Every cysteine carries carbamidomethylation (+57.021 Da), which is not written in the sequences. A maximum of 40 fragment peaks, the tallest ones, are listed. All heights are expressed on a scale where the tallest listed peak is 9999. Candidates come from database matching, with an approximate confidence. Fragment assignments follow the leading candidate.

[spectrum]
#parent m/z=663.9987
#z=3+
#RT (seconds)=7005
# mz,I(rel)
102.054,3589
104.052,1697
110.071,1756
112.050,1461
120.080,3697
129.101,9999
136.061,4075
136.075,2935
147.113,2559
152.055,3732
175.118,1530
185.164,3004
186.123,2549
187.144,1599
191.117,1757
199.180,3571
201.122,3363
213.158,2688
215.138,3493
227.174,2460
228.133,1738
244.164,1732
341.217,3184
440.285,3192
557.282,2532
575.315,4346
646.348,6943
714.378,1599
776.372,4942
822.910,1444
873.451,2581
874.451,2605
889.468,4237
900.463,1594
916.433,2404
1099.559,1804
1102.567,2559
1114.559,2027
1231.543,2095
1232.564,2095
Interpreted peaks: 175.118 [y(1) +R], 575.315 [y(5)], 646.348 [y(6) +A], 874.451 [y(8) +DI], 916.433 [b(8)], 1231.543 [b(11) +AED], 102.054 [imm E], 104.052 [imm M]
Peptide: AMIKEEVDAEDIADVVSR (prob. 0.90)
Chemical formula: C83H140N22O32S; Mass error: +0.9 ppm; Bonds covered: 6 of 17; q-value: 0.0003; Measured neutral mass: 1988.974 Da; Residues whose order the peaks leave open: A1-D8, A9-E10, D14-S17
Likely interfering peptide: IINVLGSDGKLAE (2+), giving 227.174 [b(2)], 341.217 [b(3)], 440.285 [b(4)], 776.372 [y(8)], 1102.567 [y(11)]

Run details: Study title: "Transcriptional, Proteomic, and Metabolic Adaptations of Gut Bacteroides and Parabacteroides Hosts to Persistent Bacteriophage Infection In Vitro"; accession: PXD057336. Digestion of the proteins employed trypsin. Fragmentation was carried out by HCD, with Orbitrap Exploris 480 as the instrument.